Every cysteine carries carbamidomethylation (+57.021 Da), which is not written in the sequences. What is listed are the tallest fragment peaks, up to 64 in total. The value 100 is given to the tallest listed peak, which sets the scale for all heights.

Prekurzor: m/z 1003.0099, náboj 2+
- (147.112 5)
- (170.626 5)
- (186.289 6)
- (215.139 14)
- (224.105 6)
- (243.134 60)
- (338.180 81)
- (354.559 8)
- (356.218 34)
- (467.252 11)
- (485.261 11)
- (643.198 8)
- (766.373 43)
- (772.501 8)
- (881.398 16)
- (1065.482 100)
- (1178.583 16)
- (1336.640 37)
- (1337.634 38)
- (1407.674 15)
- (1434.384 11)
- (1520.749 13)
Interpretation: ELLELAGTLPSN[+0.9840]EAIDYR - 99%
Modifications: deamidation on N12; Chemical formula: C88H141N21O32; Calculated mass: 2004.0052 Da; Explained intensity: 90%; Cleavages seen: 10 of 17; Measured neutral mass: 2004.005 Da
Interpreted peaks: a2 at 215.139, b2 at 243.134, y2 at 338.180, b3 at 356.218, b4-H2O at 467.252, b4 at 485.261, y6 at 766.373, y7 at 881.398, y9 at 1065.482, y10 at 1178.583, y12 at 1336.640, y12 isotope at 1337.634, y13 at 1407.674, y14 at 1520.749

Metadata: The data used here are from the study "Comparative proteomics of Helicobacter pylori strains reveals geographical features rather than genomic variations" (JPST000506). Sample details: organism: Helicobacter pylori. Digestion was done with trypsin.